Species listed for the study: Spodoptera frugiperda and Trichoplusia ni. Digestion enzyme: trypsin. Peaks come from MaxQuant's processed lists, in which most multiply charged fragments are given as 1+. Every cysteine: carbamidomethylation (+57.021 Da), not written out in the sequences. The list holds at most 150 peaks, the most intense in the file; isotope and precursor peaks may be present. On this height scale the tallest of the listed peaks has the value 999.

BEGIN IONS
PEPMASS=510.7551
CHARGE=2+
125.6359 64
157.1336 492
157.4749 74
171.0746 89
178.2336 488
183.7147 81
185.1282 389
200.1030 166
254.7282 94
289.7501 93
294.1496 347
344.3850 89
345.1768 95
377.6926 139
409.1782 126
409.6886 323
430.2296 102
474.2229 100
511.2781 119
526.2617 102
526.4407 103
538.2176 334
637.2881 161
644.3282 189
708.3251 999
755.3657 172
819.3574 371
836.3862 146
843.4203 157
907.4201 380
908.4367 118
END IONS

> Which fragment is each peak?
294.15,y2+ +M[Oxidation]K
409.18,y3+ +D
538.22,y4+ +E
637.29,y5+ +V
708.33,y6+ +A
836.39,y7+ +Q
907.42,y8+ +A
185.13,b2+ +IA
345.18,y3-CH4SO+
474.22,y4-CH4SO+
644.33,y6-CH4SO+
819.36,y7-NH3+
409.69,y7-H2O++
843.42,y8-CH4SO+
157.13,a2+
200.10,internal AQ

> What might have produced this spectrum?
IAQAVEDM[Oxidation]K
Confidence: confident, 99%

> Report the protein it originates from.
Testis-expressed protein 2 isoform X1 (LOC118264196, A0A9R0E8R1, Spodoptera frugiperda), residues 145 to 153; it is shared, with other genes numbering 3.